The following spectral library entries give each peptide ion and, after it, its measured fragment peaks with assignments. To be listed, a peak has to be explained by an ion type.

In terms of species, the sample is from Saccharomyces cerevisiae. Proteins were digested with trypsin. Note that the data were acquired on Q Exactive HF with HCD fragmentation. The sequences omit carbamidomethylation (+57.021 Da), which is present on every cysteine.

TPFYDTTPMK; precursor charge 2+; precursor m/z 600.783
	Masse 120.0811 Int. 85 imm F
	Masse 129.1024 Int. 50 y1-H2O+
	Masse 130.0864 Int. 27 y1-NH3+
	Masse 136.0759 Int. 61 imm Y
	Masse 147.1129 Int. 45 y1+
	Masse 171.1130 Int. 68 a2+
	Masse 199.1080 Int. 39 b2+
	Masse 217.1338 Int. 51 int PF-CO
	Masse 245.1292 Int. 28 int PF
	Masse 346.1760 Int. 16 b3+
	Masse 375.2060 Int. 100 y3+
	Masse 550.2606 Int. 34 y9++
	Masse 577.3021 Int. 24 y5+
	Masse 692.3288 Int. 34 y6+
	Masse 855.3922 Int. 62 y7+
	Masse 1002.4603 Int. 49 y8+
Confidence: 0.99

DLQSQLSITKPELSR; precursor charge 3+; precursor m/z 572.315
	Masse 101.0713 Int. 38 imm Q
	Masse 175.1192 Int. 9 y1+
	Masse 201.1234 Int. 100 a2+
	Masse 229.1183 Int. 18 b2+
	Masse 515.7966 Int. 11 y9++
	Masse 601.3314 Int. 48 y5+
	Masse 679.8858 Int. 12 y12++
	Masse 729.4267 Int. 9 y6+
	Masse 830.4731 Int. 25 y7+
	Masse 943.5490 Int. 13 y8+
	Masse 1030.5927 Int. 18 y9+
Confidence: 0.99

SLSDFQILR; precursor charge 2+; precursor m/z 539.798
	Masse 101.0714 Int. 5 imm Q
	Masse 120.0810 Int. 23 imm F
	Masse 173.1286 Int. 100 a2+
	Masse 175.1191 Int. 14 y1+
	Masse 201.1235 Int. 33 b2+
	Masse 276.1344 Int. 4 int FQ
	Masse 288.2029 Int. 6 y2+
	Masse 401.2877 Int. 6 y3+
	Masse 529.3471 Int. 8 y4+
	Masse 676.4143 Int. 22 y5+
	Masse 791.4412 Int. 11 y6+
	Masse 878.4733 Int. 52 y7+
Confidence: 0.99